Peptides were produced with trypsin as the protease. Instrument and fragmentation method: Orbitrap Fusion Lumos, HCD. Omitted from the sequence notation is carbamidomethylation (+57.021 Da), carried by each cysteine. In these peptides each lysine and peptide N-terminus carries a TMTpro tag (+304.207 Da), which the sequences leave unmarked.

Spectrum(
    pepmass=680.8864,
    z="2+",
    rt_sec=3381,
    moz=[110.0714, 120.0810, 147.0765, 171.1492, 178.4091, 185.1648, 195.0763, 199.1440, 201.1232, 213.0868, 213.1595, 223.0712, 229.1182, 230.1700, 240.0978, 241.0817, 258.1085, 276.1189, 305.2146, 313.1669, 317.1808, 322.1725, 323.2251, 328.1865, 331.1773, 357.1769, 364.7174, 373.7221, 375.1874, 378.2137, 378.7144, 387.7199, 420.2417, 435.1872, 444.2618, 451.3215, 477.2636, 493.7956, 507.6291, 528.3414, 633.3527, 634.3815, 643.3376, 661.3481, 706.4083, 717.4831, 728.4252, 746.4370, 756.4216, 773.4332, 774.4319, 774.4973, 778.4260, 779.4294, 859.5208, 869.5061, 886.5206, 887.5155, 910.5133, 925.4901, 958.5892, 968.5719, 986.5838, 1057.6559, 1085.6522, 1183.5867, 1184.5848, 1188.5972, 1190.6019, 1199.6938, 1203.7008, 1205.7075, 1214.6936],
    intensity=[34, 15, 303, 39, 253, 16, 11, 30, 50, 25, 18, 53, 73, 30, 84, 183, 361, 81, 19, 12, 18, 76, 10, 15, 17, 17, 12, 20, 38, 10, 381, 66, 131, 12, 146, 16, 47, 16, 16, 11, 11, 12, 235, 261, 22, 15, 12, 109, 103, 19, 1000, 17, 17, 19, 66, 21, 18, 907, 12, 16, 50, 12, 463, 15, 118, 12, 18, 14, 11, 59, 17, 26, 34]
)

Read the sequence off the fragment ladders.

The precursor is at m/z 680.8864, its charge is 2+, and its neutral mass is 1359.758 Da.

y ions, from the C-terminus, starting at water plus a proton (19.018):
y1 147.0765: +128.0587 = Q
y2 276.1189: +129.0424 = E
y3 375.1874: +99.0685 = V
From the last y ion to the intact peptide (MH+): 985.58 = a gap of unknown composition

For the b series, read from the N-terminus and start from a proton (1.007):
b1 420.2417: +419.2344 = D with the terminal +304.21
b2 477.2636: +57.0219 = G
b4 661.3481: +184.0845 = a gap (could be P + S, in either order)
b5 774.4319: +113.0838 = L/I
b6 887.5155: +113.0836 = L/I
b7 986.5838: +99.0683 = V
b8 1085.6522: +99.0684 = V
b9 1214.6936: +129.0414 = E
Interval from the last b ion to the full peptide (MH+ less H2O): 128.06 = Q

What the steps support is DG<gap 184.0845>LLVVEQ; they leave the rest open. Any L could be I.

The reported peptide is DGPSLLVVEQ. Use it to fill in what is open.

184.0845: PS, 184.085 by calculation
Whole peptide: calculated 1359.757 Da, measured 1359.758.

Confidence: very high, 99%
Ions assigned: 147.0765 = y1 +Q, 276.1189 = y2 +E, 375.1874 = y3 +V, 420.2417 = b1 +D, 477.2636 = b2 +G, 661.3481 = b4 +PS, 774.4319 = b5 +L, 887.5155 = b6 +L, 986.5838 = b7 +V, 1085.6522 = b8 +V, 1214.6936 = b9 +E, 258.1085 = y2-H2O, 357.1769 = y3-H2O, 643.3376 = b4-H2O, 756.4216 = b5-H2O, 869.5061 = b6-H2O, 968.5719 = b7-H2O, 633.3527 = a4, 746.4370 = a5, 859.5208 = a6, 958.5892 = a7, 1057.6559 = a8, 171.1492 = internal-VV-CO, 185.1648 = internal-LV-CO, 199.1440 = internal-VV, 201.1232 = internal-SL, 213.1595 = internal-LV, 229.1182 = internal-VE, 328.1865 = internal-VVE, 305.2146 = intact tag